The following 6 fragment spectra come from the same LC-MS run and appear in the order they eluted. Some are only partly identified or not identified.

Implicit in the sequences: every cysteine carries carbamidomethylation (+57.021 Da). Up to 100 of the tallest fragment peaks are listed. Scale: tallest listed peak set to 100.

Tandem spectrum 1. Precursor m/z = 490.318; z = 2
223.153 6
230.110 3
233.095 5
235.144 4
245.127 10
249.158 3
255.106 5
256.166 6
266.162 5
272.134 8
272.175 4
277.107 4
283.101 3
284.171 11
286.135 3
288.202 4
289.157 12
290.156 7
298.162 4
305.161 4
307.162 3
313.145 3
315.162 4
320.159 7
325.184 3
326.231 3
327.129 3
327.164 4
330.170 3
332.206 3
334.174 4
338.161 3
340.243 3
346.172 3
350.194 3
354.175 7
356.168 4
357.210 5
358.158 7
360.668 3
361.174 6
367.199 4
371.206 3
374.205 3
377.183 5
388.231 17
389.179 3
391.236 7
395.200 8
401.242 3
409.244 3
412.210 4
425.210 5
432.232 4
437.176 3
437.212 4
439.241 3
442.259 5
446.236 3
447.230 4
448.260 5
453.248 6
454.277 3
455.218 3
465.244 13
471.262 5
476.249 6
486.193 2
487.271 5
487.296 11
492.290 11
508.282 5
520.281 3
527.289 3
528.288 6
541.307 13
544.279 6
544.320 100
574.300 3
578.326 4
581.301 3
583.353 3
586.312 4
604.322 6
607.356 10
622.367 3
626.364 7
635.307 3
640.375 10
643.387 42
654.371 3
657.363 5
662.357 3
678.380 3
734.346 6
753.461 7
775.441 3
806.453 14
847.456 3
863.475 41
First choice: LLLVSGIHK, probability 85%
Explained intensity: 8%
Explained peaks: {"266.16": "y2-H2O+", "284.17": "y2+", "454.28": "y4+", "541.31": "y5+", "622.37": "y6-H2O+", "640.38": "y6+", "753.46": "y7+"}

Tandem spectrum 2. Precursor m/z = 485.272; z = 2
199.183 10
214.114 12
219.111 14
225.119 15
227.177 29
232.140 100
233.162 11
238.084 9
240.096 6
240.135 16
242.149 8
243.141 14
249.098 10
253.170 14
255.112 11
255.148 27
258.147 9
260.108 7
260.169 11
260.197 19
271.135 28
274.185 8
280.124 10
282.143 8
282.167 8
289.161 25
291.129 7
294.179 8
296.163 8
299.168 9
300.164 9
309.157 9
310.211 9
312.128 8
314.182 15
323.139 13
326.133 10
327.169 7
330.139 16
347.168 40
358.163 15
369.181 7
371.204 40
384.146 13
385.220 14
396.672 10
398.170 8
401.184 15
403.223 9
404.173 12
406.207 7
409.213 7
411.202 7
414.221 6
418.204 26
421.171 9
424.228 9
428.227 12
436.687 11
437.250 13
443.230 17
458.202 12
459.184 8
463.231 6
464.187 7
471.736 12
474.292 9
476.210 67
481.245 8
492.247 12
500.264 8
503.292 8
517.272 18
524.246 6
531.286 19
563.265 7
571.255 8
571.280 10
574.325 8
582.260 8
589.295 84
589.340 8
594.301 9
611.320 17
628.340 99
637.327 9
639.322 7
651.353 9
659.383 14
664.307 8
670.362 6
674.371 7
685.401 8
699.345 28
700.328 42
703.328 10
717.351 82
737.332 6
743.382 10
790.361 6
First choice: LIDPIENR, probability 80%
Explained peaks: {"199.18": "a2+", "227.18": "b2+", "289.16": "y2+", "401.18": "y3-NH3+", "418.20": "y3+", "531.29": "y4+", "611.32": "y5-NH3+", "628.34": "y5+"}

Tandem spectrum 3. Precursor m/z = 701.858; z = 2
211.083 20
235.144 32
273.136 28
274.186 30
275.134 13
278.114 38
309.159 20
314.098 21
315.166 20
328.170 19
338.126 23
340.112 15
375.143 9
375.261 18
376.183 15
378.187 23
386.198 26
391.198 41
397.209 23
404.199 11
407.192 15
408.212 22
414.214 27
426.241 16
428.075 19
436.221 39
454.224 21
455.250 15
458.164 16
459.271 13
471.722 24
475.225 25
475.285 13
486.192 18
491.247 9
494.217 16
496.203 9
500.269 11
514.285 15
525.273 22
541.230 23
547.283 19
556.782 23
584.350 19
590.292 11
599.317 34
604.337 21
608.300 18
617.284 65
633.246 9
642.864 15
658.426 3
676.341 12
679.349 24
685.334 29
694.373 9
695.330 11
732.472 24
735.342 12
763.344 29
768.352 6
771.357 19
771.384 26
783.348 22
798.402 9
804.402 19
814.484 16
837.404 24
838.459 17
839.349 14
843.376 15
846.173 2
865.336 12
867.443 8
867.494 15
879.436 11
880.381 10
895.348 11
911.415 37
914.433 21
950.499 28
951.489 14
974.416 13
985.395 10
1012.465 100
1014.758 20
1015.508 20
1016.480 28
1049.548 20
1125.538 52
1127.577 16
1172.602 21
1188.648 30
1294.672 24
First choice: none found

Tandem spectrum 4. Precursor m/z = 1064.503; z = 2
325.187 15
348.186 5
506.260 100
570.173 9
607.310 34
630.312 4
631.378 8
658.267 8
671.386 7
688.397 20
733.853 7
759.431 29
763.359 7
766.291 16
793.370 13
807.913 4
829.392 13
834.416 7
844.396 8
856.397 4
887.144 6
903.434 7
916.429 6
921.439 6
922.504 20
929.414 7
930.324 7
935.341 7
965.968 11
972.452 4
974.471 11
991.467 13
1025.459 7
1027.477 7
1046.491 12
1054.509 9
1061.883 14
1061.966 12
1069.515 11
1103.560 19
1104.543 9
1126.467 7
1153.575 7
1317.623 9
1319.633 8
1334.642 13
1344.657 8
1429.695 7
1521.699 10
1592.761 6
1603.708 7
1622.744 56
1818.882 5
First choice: unassigned

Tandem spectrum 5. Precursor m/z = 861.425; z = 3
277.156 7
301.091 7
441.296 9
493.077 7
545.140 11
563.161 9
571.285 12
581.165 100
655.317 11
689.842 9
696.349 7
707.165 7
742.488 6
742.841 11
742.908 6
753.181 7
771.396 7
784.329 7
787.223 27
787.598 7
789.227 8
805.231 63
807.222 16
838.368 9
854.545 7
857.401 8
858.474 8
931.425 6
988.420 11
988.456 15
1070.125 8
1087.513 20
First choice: EITPDPLTEALESVVGGDNDQLGGR, probability 60%
Explained peaks: {"931.43": "y9+", "988.46": "y10+", "1087.51": "y11+"}

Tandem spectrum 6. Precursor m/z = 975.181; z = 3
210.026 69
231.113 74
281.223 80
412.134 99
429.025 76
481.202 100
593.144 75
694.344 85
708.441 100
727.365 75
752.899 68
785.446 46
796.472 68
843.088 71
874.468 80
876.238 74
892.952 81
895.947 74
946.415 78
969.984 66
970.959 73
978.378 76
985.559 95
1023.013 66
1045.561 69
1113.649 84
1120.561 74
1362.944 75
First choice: unknown

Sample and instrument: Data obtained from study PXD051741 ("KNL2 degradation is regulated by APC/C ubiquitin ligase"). The sample was prepared from Arabidopsis thaliana. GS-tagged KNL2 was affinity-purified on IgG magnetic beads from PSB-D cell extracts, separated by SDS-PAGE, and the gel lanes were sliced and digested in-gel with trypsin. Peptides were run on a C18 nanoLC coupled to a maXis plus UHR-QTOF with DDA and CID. Sample details: extract: IgG bead affinity purification, in-gel tryptic digest. Enzyme: trypsin. The experiment used maXis as its mass spectrometer.